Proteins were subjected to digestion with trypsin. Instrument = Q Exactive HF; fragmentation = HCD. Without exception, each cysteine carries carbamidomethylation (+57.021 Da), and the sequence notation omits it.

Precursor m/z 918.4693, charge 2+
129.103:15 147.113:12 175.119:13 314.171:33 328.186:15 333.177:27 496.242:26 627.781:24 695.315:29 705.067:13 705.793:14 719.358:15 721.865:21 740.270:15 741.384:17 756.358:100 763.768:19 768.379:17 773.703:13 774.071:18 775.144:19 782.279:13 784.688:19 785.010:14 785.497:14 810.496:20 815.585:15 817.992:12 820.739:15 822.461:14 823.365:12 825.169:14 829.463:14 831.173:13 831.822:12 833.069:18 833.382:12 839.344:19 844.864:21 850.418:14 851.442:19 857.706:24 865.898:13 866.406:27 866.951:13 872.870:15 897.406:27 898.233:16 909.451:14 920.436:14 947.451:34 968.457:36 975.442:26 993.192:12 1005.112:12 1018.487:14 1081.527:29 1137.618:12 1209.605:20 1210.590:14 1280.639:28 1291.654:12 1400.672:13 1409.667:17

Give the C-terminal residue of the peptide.
Arginine, R.

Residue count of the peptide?
The peptide is 16 residues long.

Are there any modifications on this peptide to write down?
No, none to report.

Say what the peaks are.
175.119 -> y_1 +R, 768.379 -> y_6, 897.406 -> y_7 +E, 968.457 -> y_8 +A, 1081.527 -> y_9 +L, 1209.605 -> y_10 +Q, 1280.639 -> y_11 +A, 1409.667 -> y_12 +E, 314.171 -> b_3 +IAE, 851.442 -> b_8-17, 909.451 -> p-18^2

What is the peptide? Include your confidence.
IAELEAQLAEAQQHER [99%]

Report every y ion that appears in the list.
y1, y6, y7, y8, y9, y10, y11 and y12.

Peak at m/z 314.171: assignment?
m/z 314.171 is identified as b_3, representing the first 3 residues (IAE), charge 1+.

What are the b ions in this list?
b3.